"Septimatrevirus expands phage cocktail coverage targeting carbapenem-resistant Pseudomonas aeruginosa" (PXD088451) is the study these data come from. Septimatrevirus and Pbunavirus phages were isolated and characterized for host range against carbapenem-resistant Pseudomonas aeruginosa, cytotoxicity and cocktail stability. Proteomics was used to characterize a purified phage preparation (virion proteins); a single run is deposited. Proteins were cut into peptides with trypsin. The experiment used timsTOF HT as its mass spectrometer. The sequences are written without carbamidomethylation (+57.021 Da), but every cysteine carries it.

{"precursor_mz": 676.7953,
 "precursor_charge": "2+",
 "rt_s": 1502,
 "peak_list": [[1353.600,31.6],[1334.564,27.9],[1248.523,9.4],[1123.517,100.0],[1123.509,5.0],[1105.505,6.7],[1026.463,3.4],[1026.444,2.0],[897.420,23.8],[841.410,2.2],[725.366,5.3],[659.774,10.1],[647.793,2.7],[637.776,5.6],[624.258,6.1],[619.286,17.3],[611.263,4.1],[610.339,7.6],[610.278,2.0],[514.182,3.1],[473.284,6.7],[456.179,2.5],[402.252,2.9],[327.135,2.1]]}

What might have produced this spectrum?
DNPEGDDHANIR
Reliability: firm, 99%

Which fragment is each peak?
b(3) 327.135
y(3) 402.252
b(4) 456.179
y(4) 473.284
internal-PEGDD 514.182
y(11)-H2O++ 610.278
y(5) 610.339
y(11)++ 619.286
y(6) 725.366
y(8) 897.420
y(9) 1026.463
y(10)-H2O 1105.505
y(10) 1123.509

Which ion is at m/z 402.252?
That's y(3) at m/z 402.252, in other words the last 3 residues (NIR), charge 1+.

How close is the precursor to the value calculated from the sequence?
The computed m/z is 676.7949; the error is therefore +0.6 ppm.

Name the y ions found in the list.
y3, y4, y5, y6, y8, y9, y10 and y11.